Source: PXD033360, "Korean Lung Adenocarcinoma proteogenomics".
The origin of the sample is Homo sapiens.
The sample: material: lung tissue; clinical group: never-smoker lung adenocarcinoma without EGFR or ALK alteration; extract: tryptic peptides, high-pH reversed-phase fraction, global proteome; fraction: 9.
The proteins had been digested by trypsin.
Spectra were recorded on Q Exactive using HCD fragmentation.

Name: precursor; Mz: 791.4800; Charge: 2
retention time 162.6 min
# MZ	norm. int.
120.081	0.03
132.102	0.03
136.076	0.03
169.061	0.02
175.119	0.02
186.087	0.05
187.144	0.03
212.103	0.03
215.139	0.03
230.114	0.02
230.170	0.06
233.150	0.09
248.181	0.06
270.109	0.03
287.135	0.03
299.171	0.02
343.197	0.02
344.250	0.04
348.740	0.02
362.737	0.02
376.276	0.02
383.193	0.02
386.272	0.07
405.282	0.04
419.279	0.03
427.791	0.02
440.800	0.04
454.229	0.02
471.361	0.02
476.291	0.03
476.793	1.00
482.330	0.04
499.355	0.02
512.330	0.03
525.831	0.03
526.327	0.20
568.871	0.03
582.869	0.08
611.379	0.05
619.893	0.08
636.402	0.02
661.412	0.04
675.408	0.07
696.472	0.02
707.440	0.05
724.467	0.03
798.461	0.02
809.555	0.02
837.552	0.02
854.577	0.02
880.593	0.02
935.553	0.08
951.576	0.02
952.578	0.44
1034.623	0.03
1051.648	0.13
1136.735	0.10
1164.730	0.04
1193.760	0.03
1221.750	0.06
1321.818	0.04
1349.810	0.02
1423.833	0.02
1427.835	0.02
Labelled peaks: b7++ = 476.793, b7 = 952.578, b8++ = 526.327, b8 = 1051.648, a9 = 1136.735, y2 = 233.150, b7-NH3 = 935.553, b9++ = 582.869, b1 = 386.272, b11++ = 675.408, tag ion = 230.170, b10 = 1221.750, int GQ = 186.087, b10++ = 611.379, b5-NH3 = 707.440, b2-NH3 = 482.330, a11 = 1321.818, b9 = 1164.730, y1 = 132.102, b8-NH3 = 1034.623, int GQT = 287.135, b6++ = 419.279, y2-H2O = 215.139, b5 = 724.467, a10 = 1193.760, int QT-H2O = 212.103, a6 = 809.555, b6 = 837.552, y3-H2O = 343.197, b11 = 1349.810, int PGAID = 454.229, a5 = 696.472, a2 = 471.361, b2 = 499.355, int QT = 230.114, b4-NH3 = 636.402, int IGQ = 299.171
Candidate sequences:
#1 (tmt)-RLPGAIDVIGQTI (high, 99%)
Calculated monoisotopic mass: 1580.9453 Da
Precursor mass error: +0.1 ppm
Intensity explained: 80%
Protein's organism: Homo sapiens
Neutral mass: 1580.945 Da
Order not shown by the fragments: P3-A5